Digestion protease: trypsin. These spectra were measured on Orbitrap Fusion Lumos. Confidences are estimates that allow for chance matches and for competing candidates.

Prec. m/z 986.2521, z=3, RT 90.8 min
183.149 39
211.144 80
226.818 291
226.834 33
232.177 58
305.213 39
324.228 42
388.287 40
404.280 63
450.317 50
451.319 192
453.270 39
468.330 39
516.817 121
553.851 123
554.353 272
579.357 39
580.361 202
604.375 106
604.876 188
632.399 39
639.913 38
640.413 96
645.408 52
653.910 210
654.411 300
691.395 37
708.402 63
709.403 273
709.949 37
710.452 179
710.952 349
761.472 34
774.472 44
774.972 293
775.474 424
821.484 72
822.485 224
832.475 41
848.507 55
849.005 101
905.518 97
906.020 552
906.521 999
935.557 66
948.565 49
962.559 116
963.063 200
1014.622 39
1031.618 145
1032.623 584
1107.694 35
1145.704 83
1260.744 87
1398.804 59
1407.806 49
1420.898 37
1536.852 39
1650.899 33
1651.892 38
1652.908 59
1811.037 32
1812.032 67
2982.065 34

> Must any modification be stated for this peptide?
Yes - a TMTpro tag on the N-terminus, a TMTpro tag on K2 and a TMTpro tag on K18.

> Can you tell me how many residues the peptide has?
Residue count: 18.

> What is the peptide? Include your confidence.
(tmtpro)-VK(tmtpro)VGDTVIEFDLPLLEEK(tmtpro), secure

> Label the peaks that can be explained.
* 183.149 = int. LP-28
* 211.144 = int. LP
* 305.213 = cleaved tag
* 324.228 = int. LPL
* 404.280 = b1
* 451.319 = y1
* 453.270 = int. PLLE
* 468.330 = b3^2+
* 516.817 = y6^2+
* 554.353 = b5^2+
* 580.361 = y2
* 604.876 = b6^2+
* 645.408 = b7-18^2+
* 654.411 = b7^2+
* 691.395 = y3-18
* 709.403 = y3
* 710.952 = b8^2+
* 775.474 = b9^2+
* 822.485 = y4
* 849.005 = b10^2+
* 906.521 = b11^2+
* 963.063 = b12^2+
* 1014.622 = y6-18
* 1032.623 = y6
* 1107.694 = b5
* 1145.704 = y7
* 1260.744 = y8
* 1407.806 = y9
* 1420.898 = b8
* 1536.852 = y10
* 1812.032 = b11

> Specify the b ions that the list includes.
b1, b3, b5, b6, b7, b8, b9, b10, b11 and b12.

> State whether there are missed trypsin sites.
1, on the C-terminal side of K2.

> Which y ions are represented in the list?
y1, y2, y3, y4, y6, y7, y8, y9 and y10.